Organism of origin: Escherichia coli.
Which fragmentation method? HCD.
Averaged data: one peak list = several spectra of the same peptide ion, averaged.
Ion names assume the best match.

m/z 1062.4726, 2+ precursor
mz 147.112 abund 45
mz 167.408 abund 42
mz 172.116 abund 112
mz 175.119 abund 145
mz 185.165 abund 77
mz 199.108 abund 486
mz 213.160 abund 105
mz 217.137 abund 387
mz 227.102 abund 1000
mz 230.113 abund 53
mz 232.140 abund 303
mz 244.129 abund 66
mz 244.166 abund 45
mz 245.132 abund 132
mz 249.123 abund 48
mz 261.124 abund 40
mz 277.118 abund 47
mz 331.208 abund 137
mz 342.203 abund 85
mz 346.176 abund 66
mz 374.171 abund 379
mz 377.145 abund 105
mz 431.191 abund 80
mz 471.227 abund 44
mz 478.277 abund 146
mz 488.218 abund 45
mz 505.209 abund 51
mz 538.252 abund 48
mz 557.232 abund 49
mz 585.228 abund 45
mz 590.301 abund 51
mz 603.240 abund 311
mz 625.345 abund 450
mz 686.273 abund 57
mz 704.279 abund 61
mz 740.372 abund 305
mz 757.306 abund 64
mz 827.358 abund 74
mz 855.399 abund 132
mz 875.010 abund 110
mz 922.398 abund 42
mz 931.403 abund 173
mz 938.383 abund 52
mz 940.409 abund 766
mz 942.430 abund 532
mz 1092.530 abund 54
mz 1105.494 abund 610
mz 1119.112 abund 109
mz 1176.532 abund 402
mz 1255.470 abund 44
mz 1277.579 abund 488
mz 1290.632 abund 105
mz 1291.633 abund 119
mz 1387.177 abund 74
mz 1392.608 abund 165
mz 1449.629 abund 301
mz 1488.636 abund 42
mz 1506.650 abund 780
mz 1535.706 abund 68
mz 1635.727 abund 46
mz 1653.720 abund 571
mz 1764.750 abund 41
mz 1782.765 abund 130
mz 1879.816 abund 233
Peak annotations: y1 (175.12) | y2 (232.14) | y3 (331.21) | y4 (478.28) | y5 (625.35) | y6 (740.37) | y7 (855.40) | y8 (942.43) | y9 (1105.49) | y10 (1176.53) | y11 (1277.58) | y12 (1392.61) | y13 (1449.63) | y14 (1506.65) | y15 (1653.72) | y15++ (827.36) | y16 (1782.77) | y17 (1879.82) | y17++ (940.41) | b2 (245.13) | b4 (471.23) | y14-H2O (1488.64) | y16-H2O (1764.75) | y17-H2O++ (931.40) | a2 (217.14) | internal-PE-CO (199.11) | internal-PE (227.10) | internal-EF-CO (249.12) | internal-EF (277.12) | internal-PEF (374.17) | internal-FGGD (377.15) | internal-PEFG (431.19) | internal-PEFGG (488.22) | internal-PEFGGD (603.24)
Likeliest peptide: MLPEFGGDTAYSDDFFVGR
Match confidence: very strong, 99%
Calculated monoisotopic mass: 2122.9306 Da
Backbone bonds with an ion: 17 of 18
Source protein: Outer membrane porin F (ompF, P02931)
Taxon: Escherichia coli
Order not shown by the fragments: M1-L2